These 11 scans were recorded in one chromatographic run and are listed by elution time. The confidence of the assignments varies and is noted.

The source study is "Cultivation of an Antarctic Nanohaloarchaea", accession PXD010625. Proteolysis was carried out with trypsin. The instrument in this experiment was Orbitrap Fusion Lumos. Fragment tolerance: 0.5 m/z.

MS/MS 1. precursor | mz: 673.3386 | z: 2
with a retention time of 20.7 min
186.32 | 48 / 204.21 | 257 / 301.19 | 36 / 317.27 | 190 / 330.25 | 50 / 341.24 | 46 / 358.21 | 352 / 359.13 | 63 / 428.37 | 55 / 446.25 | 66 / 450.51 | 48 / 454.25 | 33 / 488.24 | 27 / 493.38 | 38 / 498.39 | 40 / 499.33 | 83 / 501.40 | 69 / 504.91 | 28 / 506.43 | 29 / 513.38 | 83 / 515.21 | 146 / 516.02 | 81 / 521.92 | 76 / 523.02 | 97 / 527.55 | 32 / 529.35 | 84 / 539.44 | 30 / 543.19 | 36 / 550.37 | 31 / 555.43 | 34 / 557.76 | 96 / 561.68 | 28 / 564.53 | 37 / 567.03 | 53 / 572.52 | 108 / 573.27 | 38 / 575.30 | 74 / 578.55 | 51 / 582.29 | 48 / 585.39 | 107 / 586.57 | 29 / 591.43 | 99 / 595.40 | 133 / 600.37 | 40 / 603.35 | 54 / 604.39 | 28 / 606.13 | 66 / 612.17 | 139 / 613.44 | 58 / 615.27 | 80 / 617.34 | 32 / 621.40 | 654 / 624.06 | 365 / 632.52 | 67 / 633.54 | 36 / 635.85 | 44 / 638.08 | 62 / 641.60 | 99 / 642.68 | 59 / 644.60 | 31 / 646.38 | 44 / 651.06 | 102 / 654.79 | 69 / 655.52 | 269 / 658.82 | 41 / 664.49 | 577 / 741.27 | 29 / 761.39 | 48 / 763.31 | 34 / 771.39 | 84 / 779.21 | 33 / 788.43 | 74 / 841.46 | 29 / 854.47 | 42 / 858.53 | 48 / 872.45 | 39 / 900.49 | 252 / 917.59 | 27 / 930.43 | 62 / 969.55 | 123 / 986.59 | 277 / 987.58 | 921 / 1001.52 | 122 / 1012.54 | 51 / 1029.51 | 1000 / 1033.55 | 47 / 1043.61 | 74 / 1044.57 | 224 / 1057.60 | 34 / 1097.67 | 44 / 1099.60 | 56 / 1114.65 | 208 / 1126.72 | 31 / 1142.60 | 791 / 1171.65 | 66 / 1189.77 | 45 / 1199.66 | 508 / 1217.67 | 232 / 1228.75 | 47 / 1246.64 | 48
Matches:
1. VGGSQRGEEELGK 99%
Chemical formula: C54H92N18O22 | Precursor error: -0.5 ppm | Bond coverage: 10 of 12
Explained peaks:
204.21 → y2
317.27 → y3
446.25 → y4
575.30 → y5
761.39 → y7
917.59 → y8
595.40 → y11++
1246.64 → y12
624.06 → y12++
301.19 → b4
585.39 → b6
771.39 → b8
900.49 → b9
1029.51 → b10
1142.60 → b11
1199.66 → b12
428.37 → y4-H2O
1228.75 → y12-H2O
1012.54 → b10-NH3
872.45 → a9
1001.52 → a10
1114.65 → y10-H2O or a11
664.49 → prec-H2O++
586.57 → b6 isotope

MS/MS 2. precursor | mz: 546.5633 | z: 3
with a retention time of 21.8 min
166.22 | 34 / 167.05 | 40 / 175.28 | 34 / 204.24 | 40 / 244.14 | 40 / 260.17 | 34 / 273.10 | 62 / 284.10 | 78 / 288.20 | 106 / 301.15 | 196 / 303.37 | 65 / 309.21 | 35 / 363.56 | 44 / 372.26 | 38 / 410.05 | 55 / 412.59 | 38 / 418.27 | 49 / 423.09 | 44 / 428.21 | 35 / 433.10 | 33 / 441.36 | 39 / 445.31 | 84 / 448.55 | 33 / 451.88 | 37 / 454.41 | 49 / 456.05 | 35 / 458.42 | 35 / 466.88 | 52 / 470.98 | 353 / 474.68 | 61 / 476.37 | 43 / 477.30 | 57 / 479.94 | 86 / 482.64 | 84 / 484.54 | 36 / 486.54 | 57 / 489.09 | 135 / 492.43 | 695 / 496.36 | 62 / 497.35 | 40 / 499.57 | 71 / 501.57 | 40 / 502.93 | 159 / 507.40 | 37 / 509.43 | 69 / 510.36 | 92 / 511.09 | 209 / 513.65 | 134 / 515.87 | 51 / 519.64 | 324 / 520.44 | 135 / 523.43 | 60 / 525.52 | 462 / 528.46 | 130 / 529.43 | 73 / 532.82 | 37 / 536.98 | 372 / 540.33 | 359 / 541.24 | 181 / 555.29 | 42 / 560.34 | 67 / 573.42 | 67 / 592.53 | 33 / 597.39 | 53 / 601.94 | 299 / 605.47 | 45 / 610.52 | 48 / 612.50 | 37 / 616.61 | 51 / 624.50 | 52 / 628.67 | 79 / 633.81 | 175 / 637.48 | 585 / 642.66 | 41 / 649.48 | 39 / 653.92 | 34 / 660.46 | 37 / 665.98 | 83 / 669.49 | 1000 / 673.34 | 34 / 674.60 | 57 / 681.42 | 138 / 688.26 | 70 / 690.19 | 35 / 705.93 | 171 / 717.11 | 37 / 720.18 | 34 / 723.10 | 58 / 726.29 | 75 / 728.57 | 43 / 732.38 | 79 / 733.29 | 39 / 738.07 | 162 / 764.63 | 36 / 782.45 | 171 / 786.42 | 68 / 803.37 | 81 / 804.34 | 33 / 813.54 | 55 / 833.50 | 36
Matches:
1. YHAM[+15.9949]DRDENWER 75%
2. YHAMDRDENW[+15.9949]ER 5%
These differ only in where the modification sits.
Explained peaks (first sequence):
502.93 → y7++
633.81 → y9++
669.49 → y10++
738.07 → y11++
492.43 → y11+++
301.15 → b2
372.26 → b3

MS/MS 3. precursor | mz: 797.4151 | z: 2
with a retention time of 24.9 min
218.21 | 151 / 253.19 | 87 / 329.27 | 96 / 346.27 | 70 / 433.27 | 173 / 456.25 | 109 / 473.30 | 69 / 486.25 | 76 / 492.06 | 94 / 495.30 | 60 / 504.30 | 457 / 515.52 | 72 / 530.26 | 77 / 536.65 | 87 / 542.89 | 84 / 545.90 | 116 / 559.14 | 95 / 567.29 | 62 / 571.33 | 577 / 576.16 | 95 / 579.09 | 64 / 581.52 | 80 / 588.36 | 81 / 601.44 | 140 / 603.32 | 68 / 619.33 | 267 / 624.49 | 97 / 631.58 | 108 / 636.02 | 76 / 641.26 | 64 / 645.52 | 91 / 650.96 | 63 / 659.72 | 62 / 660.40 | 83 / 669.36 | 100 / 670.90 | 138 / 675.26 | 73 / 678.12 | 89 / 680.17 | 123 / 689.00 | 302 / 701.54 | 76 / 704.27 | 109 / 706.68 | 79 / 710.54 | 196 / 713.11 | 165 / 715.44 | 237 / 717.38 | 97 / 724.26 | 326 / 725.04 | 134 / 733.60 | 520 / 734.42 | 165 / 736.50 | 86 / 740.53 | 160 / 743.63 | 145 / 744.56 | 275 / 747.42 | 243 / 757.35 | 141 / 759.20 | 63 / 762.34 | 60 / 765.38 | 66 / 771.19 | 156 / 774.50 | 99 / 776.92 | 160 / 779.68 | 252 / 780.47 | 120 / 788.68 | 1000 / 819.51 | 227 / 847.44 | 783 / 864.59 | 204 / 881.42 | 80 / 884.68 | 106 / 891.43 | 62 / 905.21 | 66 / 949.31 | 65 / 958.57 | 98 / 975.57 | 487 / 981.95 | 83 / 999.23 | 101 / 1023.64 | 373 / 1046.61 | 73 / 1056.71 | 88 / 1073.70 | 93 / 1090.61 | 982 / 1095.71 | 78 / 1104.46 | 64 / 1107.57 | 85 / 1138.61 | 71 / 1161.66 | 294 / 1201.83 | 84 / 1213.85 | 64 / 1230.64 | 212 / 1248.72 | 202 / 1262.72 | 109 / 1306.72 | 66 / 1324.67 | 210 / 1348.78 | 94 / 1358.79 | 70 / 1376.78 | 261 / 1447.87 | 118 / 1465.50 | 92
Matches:
1. IRGEDYIKDASQAK 99%
Chemical formula: C68H112N20O24 | Precursor error: -0.1 ppm | Bond coverage: 11 of 13
Explained peaks:
218.21 → y2
346.27 → y3
433.27 → y4
504.30 → y5
619.33 → y6
747.42 → y7
1023.64 → y9
1138.61 → y10
1324.67 → y12
456.25 → b4
571.33 → b5
734.42 → b6
847.44 → b7
975.57 → b8
1090.61 → b9
1161.66 → b10
1248.72 → b11
1376.78 → b12
689.00 → b12++
1447.87 → b13
724.26 → b13++
329.27 → y3-NH3
486.25 → y5-H2O
1306.72 → y12-H2O
253.19 → b2-NH3
717.38 → b6-NH3
958.57 → b8-NH3
1230.64 → b11-H2O
1358.79 → b12-H2O
819.51 → a7
788.68 → prec-H2O++

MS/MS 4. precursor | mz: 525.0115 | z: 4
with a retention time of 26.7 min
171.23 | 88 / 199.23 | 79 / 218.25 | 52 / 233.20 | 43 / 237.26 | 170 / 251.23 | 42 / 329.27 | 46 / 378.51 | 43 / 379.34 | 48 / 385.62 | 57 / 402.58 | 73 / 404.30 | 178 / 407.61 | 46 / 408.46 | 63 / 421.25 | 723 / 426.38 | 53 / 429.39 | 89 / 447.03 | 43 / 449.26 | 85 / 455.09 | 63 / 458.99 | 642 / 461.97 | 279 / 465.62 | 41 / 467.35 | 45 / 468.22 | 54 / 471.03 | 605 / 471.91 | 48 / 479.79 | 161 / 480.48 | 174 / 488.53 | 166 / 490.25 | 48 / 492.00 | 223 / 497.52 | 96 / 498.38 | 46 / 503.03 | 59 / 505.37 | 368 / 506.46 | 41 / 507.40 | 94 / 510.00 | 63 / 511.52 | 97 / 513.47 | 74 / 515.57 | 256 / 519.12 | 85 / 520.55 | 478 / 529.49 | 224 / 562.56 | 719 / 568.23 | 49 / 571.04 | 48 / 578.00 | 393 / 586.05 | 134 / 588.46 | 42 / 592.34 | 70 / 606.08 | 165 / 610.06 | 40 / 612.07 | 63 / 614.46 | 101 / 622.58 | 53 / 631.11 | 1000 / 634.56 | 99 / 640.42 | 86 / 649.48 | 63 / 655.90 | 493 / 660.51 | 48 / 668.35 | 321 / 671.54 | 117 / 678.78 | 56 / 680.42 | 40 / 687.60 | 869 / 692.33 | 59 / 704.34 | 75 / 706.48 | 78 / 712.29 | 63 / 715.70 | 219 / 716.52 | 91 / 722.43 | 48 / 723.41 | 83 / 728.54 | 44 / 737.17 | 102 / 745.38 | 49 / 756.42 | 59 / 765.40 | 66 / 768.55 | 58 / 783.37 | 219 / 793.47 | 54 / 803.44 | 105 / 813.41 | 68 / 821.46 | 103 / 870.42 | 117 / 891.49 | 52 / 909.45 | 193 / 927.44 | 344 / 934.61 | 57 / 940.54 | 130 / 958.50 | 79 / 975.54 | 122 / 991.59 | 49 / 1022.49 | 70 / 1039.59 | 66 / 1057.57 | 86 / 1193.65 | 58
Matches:
1. VHPEHGVTTVLGSDYTGEAK 99%
Chemical formula: C91H141N25O32 | Precursor error: -0.3 ppm | Bond coverage: 12 of 19
Explained peaks:
218.25 → y2
404.30 → y4
505.37 → y5
668.35 → y6
783.37 → y7
870.42 → y8
927.44 → y9
671.54 → y13++
237.26 → b2
756.42 → b7
429.39 → b8++
958.50 → b9
479.79 → b9++
1057.57 → b10
529.49 → b10++
586.05 → b11++
614.46 → b12++
715.70 → b14++
765.40 → y7-H2O
909.45 → y9-H2O
1022.49 → y10-H2O
1039.59 → b10-H2O
940.54 → b18++ or b9-H2O
506.46 → y5 isotope

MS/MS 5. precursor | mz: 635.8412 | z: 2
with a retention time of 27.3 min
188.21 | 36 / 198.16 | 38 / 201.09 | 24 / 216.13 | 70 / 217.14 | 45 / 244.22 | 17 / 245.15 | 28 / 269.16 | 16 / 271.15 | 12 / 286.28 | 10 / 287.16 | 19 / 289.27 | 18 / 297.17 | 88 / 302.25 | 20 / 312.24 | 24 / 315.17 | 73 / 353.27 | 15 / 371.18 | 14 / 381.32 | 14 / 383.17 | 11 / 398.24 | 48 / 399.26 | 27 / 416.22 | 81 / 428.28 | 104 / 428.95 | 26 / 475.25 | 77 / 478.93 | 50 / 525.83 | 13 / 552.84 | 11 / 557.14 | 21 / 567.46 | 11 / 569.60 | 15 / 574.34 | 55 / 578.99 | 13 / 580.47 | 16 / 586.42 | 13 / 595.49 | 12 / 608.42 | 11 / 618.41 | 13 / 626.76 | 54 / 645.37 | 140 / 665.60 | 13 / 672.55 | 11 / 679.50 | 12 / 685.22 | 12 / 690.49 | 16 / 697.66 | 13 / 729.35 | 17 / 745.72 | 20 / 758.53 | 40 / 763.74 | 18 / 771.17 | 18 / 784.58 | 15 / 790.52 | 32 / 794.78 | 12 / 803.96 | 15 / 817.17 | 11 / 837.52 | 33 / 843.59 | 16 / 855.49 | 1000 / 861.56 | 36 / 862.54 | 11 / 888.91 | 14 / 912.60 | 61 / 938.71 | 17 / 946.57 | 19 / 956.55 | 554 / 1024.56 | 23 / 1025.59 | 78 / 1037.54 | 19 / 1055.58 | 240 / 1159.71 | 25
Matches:
1. NTVTPIAVGENR 99%
Chemical formula: C53H91N17O19 | Precursor error: +0.1 ppm | Bond coverage: 7 of 11
Explained peaks:
475.25 → y4
574.34 → y5
645.37 → y6
758.53 → y7
855.49 → y8
428.28 → y8++
956.55 → y9
478.93 → y9++
1055.58 → y10
216.13 → b2
315.17 → b3
416.22 → b4
837.52 → y8-H2O
198.16 → b2-H2O
297.17 → b3-H2O
398.24 → b4-H2O
188.21 → a2

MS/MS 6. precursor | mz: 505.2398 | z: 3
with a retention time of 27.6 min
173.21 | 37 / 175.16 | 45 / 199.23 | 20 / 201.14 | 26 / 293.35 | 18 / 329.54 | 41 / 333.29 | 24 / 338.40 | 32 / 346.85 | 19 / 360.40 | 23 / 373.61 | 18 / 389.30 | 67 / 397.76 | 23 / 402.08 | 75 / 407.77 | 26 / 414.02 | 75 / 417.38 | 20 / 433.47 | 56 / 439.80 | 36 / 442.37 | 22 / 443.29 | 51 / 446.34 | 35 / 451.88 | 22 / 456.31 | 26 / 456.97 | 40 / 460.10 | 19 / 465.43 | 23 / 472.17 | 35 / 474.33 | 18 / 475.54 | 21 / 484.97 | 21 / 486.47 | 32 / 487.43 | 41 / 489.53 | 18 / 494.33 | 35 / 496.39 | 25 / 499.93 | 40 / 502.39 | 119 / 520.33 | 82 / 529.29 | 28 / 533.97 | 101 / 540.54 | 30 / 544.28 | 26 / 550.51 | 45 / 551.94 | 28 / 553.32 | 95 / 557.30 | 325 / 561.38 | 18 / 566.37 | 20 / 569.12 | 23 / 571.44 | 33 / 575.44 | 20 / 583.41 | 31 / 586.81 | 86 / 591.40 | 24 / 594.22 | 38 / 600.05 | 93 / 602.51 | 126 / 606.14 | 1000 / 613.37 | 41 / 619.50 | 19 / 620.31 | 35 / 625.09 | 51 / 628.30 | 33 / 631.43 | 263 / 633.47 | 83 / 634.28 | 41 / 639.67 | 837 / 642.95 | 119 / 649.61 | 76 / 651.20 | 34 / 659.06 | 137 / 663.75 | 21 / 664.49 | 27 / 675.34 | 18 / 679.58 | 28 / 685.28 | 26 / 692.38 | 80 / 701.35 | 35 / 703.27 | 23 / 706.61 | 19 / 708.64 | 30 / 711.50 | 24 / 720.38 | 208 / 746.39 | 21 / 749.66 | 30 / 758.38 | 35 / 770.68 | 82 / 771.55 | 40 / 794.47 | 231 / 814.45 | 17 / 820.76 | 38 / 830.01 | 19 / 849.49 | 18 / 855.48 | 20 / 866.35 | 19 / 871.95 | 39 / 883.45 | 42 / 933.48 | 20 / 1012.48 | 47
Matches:
1. RDGNNYYEIVDR 99%
Chemical formula: C64H96N20O23 | Precursor error: +1.2 ppm | Bond coverage: 7 of 11
Explained peaks:
175.16 → y1
389.30 → y3
502.39 → y4
631.43 → y5
794.47 → y6
397.76 → y6++
443.29 → b4
557.30 → b5
720.38 → b6
883.45 → b7
1012.48 → b8

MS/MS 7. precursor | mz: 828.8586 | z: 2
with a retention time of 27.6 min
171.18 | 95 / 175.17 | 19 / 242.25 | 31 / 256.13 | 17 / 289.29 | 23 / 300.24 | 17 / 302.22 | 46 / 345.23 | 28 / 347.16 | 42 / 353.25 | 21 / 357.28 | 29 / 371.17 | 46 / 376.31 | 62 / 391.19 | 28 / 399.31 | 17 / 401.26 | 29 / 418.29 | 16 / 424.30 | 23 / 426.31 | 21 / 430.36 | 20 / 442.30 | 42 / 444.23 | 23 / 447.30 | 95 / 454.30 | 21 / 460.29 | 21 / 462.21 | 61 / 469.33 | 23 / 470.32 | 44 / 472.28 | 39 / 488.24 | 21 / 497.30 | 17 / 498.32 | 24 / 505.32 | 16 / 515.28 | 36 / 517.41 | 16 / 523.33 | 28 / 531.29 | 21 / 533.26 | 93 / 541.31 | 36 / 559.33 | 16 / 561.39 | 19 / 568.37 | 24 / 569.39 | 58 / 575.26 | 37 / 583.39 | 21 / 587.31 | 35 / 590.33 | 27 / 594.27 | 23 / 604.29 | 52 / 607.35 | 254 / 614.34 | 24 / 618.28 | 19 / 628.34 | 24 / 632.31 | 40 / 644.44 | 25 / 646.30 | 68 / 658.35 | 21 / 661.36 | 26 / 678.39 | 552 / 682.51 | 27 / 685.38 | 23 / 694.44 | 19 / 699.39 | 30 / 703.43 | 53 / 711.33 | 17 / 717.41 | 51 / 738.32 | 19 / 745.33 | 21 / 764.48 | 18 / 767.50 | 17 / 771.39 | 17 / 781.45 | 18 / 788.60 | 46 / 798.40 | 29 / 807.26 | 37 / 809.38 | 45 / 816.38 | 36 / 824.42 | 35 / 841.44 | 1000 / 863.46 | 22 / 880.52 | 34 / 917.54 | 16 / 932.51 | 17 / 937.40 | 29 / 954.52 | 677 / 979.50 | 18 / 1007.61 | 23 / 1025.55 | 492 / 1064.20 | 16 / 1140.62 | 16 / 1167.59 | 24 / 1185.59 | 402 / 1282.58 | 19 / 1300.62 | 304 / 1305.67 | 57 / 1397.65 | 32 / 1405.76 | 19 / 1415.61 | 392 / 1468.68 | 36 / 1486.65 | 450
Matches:
1. AVADDC[+57.0215]ALYAC[+57.0215]ASNR 99%
Chemical formula: C66H105N21O25S2 | Precursor error: -0.3 ppm | Bond coverage: 13 of 14
Explained peaks:
175.17 → y1
289.29 → y2
376.31 → y3
447.30 → y4
607.35 → y5
678.39 → y6
841.44 → y7
954.52 → y8
1025.55 → y9
1185.59 → y10
1300.62 → y11
1415.61 → y12
1486.65 → y13
171.18 → b2
242.25 → b3
357.28 → b4
472.28 → b5
632.31 → b6
703.43 → b7
816.38 → b8
979.50 → b9
590.33 → y5-NH3
661.36 → y6-NH3
824.42 → y7-NH3
937.40 → y8-NH3
1007.61 → y9-H2O
1167.59 → y10-H2O
1397.65 → y12-H2O
1468.68 → y13-H2O
454.30 → b5-H2O
614.34 → b6-H2O
685.38 → b7-H2O
798.40 → b8-H2O
444.23 → a5
604.29 → a6

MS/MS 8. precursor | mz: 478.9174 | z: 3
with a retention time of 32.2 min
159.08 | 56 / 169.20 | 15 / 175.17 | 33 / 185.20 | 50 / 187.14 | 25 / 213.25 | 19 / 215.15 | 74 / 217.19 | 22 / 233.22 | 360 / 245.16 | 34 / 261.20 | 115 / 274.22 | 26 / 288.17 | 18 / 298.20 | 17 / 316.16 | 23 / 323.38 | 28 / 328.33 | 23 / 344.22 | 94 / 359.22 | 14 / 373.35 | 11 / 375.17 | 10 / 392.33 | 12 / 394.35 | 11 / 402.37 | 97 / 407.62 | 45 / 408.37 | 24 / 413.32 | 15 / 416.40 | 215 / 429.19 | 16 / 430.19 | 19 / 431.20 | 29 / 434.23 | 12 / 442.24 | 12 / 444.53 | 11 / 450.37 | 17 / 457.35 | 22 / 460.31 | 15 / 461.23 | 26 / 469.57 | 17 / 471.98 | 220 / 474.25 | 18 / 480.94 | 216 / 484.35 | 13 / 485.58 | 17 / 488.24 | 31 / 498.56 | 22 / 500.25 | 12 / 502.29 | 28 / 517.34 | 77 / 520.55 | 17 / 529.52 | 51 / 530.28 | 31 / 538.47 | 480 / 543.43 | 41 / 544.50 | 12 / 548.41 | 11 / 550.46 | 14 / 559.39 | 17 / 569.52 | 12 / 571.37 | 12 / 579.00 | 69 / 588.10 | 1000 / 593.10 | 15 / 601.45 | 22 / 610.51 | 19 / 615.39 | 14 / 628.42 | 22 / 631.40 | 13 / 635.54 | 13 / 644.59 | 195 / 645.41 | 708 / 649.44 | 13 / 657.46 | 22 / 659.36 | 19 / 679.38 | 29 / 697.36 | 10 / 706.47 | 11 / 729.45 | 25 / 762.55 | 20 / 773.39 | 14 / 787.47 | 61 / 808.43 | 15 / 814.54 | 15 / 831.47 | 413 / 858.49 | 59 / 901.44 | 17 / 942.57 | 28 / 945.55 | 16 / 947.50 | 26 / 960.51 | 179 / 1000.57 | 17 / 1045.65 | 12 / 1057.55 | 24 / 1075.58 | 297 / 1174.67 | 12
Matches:
1. FLVDEWGADKVR 99%
Chemical formula: C66H99N17O19 | Precursor error: +0.0 ppm | Bond coverage: 10 of 11
Explained peaks:
175.17 → y1
274.22 → y2
402.37 → y3
517.34 → y4
645.41 → y6
323.38 → y6++
831.47 → y7
416.40 → y7++
960.51 → y8
480.94 → y8++
1075.58 → y9
538.47 → y9++
588.10 → y10++
644.59 → y11++
261.20 → b2
628.42 → y6-NH3
471.98 → y8-H2O++
1057.55 → y9-H2O
457.35 → b4-H2O
233.22 → a2
159.08 → immonium W

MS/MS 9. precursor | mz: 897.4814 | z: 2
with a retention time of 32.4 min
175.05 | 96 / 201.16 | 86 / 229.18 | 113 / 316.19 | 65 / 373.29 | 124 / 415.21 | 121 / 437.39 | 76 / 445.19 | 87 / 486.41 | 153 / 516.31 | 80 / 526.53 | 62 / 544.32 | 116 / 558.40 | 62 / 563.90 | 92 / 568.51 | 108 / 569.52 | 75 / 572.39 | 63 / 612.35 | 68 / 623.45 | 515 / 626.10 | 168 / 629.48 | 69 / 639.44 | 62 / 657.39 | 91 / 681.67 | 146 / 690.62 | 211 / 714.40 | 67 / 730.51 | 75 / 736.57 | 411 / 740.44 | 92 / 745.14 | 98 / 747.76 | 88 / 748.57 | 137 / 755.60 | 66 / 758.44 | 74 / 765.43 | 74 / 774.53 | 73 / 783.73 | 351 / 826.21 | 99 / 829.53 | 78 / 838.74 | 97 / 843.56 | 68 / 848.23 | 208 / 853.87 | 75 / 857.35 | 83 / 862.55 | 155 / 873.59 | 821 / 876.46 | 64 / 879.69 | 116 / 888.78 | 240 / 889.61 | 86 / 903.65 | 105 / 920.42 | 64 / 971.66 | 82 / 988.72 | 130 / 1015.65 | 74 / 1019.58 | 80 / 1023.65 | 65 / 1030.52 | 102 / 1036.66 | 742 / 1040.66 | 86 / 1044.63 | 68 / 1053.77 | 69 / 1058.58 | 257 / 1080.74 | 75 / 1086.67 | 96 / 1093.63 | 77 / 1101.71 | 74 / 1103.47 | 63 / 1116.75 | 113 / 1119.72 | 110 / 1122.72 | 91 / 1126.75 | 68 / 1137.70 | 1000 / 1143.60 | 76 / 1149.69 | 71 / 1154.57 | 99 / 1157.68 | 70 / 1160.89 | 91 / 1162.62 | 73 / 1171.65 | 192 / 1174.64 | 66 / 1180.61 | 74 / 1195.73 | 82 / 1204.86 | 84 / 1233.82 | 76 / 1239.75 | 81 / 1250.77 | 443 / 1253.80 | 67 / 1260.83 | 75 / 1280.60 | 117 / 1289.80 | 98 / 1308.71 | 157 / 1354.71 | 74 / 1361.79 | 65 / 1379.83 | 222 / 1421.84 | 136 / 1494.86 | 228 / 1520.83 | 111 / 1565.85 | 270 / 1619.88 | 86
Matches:
1. VEADELTYHLHIVVR 99%
Chemical formula: C81H128N22O24 | Precursor error: +0.6 ppm | Bond coverage: 14 of 14
Explained peaks:
175.05 → y1
373.29 → y3
486.41 → y4
623.45 → y5
736.57 → y6
873.59 → y7
437.39 → y7++
1036.66 → y8
1137.70 → y9
1250.77 → y10
626.10 → y10++
1379.83 → y11
690.62 → y11++
1494.86 → y12
1565.85 → y13
783.73 → y13++
848.23 → y14++
229.18 → b2
415.21 → b4
544.32 → b5
657.39 → b6
758.44 → b7
1058.58 → b9
1171.65 → b10
1308.71 → b11
1421.84 → b12
1520.83 → b13
1619.88 → b14
1019.58 → y8-NH3
1119.72 → y9-H2O
1233.82 → y10-NH3
1361.79 → y11-H2O
639.44 → b6-H2O
740.44 → b7-H2O
201.16 → a2
516.31 → a5
629.48 → a6
730.51 → a7
1030.52 → a9
1143.60 → a10
888.78 → prec-H2O++

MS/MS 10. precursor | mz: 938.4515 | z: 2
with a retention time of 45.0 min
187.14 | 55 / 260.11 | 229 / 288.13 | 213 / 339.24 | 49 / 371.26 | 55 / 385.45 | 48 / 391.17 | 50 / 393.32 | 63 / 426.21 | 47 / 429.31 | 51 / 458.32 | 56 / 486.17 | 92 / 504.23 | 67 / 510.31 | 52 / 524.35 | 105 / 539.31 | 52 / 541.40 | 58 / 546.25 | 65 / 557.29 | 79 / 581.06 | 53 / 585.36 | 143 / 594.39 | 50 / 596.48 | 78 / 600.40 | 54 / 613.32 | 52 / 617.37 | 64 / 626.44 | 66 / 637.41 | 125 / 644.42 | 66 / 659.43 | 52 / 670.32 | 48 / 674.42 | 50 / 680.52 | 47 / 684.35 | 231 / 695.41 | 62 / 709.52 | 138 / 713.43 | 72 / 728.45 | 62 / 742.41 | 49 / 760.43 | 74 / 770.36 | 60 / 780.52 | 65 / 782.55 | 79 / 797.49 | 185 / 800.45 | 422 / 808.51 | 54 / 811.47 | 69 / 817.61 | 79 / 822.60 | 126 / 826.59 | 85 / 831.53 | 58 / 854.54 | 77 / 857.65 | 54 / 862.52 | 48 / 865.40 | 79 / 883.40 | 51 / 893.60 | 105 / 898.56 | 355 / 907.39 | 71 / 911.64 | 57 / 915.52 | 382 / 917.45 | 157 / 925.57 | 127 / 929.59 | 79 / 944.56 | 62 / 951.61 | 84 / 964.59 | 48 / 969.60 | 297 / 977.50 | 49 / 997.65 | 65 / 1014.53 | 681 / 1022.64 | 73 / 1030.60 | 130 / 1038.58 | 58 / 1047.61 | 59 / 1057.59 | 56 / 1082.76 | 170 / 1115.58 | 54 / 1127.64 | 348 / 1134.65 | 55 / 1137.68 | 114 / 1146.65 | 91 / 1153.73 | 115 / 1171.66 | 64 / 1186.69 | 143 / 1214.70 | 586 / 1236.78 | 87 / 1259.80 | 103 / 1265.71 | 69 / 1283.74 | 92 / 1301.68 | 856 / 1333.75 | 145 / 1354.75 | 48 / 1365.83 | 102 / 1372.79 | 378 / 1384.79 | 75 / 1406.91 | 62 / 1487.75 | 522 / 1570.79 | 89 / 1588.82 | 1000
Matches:
1. TWTDASSIVDYLMFAR 99%
Chemical formula: C85H126N20O26S | Precursor error: +0.6 ppm | Bond coverage: 12 of 15
Explained peaks:
393.32 → y3
524.35 → y4
637.41 → y5
800.45 → y6
915.52 → y7
1014.53 → y8
1127.64 → y9
1214.70 → y10
1301.68 → y11
1372.79 → y12
1487.75 → y13
1588.82 → y14
288.13 → b2
504.23 → b4
862.52 → b8
1283.74 → y11-H2O
1354.75 → y12-H2O
1570.79 → y14-H2O
371.26 → b3-H2O
486.17 → b4-H2O
557.29 → b5-H2O
644.42 → b6-H2O
260.11 → a2
929.59 → prec-H2O++

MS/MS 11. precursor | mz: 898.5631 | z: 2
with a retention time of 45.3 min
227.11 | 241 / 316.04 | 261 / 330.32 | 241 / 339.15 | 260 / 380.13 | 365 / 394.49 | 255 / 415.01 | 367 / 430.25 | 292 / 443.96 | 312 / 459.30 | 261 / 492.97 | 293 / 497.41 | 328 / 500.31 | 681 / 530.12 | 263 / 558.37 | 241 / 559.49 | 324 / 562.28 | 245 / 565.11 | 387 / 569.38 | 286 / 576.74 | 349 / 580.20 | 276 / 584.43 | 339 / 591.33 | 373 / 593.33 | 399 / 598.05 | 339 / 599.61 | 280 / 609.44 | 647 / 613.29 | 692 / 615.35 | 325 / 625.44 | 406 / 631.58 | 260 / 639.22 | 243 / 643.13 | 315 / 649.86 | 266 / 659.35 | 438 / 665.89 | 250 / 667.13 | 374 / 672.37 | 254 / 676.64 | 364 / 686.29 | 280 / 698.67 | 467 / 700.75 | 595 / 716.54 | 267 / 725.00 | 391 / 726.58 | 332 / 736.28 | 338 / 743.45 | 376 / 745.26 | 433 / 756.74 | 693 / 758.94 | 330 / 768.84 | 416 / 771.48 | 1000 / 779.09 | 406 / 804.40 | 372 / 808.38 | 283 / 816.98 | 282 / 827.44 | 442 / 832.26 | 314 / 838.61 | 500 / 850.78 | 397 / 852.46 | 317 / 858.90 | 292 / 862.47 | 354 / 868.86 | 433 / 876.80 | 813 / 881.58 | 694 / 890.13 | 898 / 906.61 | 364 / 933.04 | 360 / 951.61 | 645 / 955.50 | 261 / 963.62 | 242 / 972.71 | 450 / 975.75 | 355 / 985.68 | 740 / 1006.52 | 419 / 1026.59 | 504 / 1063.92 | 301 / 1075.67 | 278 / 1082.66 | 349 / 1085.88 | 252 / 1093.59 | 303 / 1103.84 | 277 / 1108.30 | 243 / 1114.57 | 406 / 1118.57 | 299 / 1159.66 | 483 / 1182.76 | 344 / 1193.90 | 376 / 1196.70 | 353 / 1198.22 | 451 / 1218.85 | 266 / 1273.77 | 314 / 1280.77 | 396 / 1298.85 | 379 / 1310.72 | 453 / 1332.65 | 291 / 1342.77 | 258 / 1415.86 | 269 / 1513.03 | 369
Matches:
1. AIVPFAFVLAPGIVLLR 90%
Chemical formula: C90H146N20O18 | Precursor error: -0.4 ppm | Bond coverage: 6 of 16
Explained peaks:
500.31 → y4
613.29 → y5
838.61 → y8
951.61 → y9
1415.86 → y13
1513.03 → y14
599.61 → y11++ or b6